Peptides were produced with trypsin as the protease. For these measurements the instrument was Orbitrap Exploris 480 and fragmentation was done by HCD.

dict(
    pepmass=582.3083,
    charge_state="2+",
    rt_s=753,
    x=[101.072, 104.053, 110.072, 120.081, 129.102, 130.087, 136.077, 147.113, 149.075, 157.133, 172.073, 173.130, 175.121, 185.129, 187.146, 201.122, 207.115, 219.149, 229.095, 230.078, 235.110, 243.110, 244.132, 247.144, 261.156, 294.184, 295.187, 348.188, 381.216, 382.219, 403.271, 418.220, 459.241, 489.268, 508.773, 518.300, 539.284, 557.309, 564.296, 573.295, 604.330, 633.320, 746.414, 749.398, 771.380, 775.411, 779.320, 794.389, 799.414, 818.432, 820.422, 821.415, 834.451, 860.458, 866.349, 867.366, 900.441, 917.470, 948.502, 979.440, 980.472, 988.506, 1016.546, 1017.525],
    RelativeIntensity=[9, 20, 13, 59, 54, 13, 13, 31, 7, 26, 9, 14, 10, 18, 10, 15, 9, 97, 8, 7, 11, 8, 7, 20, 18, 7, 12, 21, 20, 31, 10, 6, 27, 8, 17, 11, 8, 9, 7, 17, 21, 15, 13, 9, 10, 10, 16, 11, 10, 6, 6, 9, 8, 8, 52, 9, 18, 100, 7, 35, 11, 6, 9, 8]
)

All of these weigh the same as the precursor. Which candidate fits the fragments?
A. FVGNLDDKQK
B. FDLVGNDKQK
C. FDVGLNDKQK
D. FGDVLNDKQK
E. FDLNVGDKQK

A: FVGNLDDKQK.

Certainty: almost certain
Peak identities: 101.072 Q immonium; 120.081 F immonium; 129.102 y1-H2O; 130.087 y1-NH3; 147.113 y1; 172.073 internal GN; 219.149 a2; 244.132 internal DK; 247.144 b2; 403.271 y3; 459.241 y8++; 508.773 y9++; 518.300 y4; 573.295 parent-H2O++; 633.320 y5; 746.414 y6; 860.458 y7; 900.441 y8-NH3; 917.470 y8; 1016.546 y9; 1017.525 b9